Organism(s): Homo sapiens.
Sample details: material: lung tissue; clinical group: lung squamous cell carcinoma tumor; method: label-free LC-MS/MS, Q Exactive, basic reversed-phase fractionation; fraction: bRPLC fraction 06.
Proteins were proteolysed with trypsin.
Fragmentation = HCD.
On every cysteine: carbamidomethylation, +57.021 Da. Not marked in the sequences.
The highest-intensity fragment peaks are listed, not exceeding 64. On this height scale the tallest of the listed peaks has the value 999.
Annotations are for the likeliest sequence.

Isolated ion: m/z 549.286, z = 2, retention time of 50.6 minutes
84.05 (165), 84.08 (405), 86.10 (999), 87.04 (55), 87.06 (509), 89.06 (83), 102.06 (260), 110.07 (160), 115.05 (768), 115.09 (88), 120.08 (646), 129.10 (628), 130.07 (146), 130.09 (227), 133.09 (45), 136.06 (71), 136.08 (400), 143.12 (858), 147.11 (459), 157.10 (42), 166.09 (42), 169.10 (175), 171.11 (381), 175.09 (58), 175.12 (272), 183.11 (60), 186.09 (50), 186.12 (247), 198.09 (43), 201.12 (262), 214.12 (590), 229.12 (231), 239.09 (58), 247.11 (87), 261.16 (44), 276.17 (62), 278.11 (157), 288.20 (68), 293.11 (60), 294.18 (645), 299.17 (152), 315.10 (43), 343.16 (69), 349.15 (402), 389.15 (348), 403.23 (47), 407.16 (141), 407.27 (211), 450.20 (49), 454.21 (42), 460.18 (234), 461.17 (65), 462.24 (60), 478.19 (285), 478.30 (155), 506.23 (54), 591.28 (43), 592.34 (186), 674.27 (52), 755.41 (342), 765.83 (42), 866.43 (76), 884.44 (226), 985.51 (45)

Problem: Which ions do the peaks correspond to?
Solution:
147.11,y1
294.18,y2
407.27,y3
478.30,y4
592.34,y5
755.41,y6
884.44,y7
115.05,b1
214.12,b2
343.16,b3
506.23,b4
129.10,y1-H2O
130.09,y1-NH3
276.17,y2-H2O
866.43,y7-H2O
674.27,b6-NH3
87.06,a1
186.12,a2
186.09,internal NA
201.12,internal VE-CO
229.12,internal VE
261.16,internal LF
278.11,internal YN
293.11,internal EY
299.17,internal NAL
349.15,internal YNA
389.15,internal EYN-H2O
407.16,internal EYN
462.24,internal YNAL
478.19,internal EYNA
84.05,imm E-H2O
84.08,imm K-NH3
86.10,imm L/I
102.06,imm E
120.08,imm F
136.08,imm Y

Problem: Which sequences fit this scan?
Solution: [Carbamyl]-AVEYNALFK
Conf.: firm

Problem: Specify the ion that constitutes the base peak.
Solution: The ion imm L/I gives the peak at m/z 86.10; it corresponds to the immonium ion of leucine or isoleucine.

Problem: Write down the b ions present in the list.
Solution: b1, b2, b3 and b4.